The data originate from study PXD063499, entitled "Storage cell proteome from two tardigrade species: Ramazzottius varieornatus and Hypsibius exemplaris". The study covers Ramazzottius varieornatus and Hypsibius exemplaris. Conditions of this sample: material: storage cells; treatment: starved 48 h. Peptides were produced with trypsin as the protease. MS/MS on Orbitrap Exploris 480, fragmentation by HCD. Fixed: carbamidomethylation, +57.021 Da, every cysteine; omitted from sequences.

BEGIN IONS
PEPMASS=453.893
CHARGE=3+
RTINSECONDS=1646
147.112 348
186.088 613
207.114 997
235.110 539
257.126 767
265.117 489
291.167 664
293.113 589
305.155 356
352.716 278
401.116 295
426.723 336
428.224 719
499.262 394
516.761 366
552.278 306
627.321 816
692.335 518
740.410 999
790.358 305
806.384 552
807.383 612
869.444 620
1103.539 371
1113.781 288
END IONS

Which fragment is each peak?
147.11	y1+ +K
291.17	y3+ +SG
428.22	y4+ +H
499.26	y5+ +A
627.32	y6+ +Q
740.41	y7+ +L
869.44	y8+ +E
516.76	y9++ +Y
1103.54	y10+ +A
552.28	y10++
257.13	b3+ +AGQ
305.16	y6-H2O++
186.09	int. GQ
265.12	int. YE-CO
293.11	int. YE

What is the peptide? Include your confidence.
AGQAYELQAHSGK
ID confidence: very high